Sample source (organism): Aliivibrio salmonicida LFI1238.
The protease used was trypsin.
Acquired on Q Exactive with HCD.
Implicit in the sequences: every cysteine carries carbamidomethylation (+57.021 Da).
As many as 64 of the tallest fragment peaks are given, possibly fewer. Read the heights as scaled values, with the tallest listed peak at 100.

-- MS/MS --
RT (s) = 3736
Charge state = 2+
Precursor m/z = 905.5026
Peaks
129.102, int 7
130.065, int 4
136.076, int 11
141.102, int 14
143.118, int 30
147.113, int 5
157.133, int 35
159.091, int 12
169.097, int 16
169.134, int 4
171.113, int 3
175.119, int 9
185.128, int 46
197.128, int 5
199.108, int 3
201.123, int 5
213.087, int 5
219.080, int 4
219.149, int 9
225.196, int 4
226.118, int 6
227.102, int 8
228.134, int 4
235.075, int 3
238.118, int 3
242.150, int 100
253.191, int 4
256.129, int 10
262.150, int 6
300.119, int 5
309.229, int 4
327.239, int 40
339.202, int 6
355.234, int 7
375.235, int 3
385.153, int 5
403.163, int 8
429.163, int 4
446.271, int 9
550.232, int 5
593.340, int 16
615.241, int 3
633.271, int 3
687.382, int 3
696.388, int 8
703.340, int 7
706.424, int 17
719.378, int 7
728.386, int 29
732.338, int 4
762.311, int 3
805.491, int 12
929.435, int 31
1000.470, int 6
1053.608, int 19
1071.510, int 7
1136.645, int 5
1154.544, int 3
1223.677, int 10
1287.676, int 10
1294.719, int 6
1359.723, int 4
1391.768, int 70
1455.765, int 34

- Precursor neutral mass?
  The calculation (m/z − 1.00728) × 2 returns 1808.991 Da.

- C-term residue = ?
  Arginine, R.

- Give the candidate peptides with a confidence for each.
  1. AIGIPASM[+15.9949]FTVIFALSR, 99%

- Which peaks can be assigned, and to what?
  y1 (175.119), y2 (262.150), y3 (375.235), y4 (446.271), y5 (593.340), y6 (706.424), y7 (805.491), y9 (1053.608), y11 (1287.676), y13 (1455.765), y13^2+ (728.386), b2 (185.128), b3 (242.150), b4 (355.234), y10-CH4SO (1136.645), y11-CH4SO (1223.677), y12-CH4SO (1294.719), y13-CH4SO (1391.768), y13-CH4SO^2+ (696.388), y13-H2O^2+ (719.378), a2 (157.133), a4 (327.239), internal-PA-CO (141.102), internal-IG-CO (143.118), internal-PA (169.097), internal-IG (171.113), internal-TV (201.123), internal-SM[+15.9949] (235.075), internal-PAS-H2O (238.118), internal-PAS (256.129), internal-GIPA (339.202), internal-PASM[+15.9949] (403.163), internal-PASM[+15.9949]F (550.232)

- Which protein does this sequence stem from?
  Citrate synthase (gltA, B6EHU9), residues 372 to 388.

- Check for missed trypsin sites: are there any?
  None.

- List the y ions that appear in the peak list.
  y1, y2, y3, y4, y5, y6, y7, y9, y11 and y13.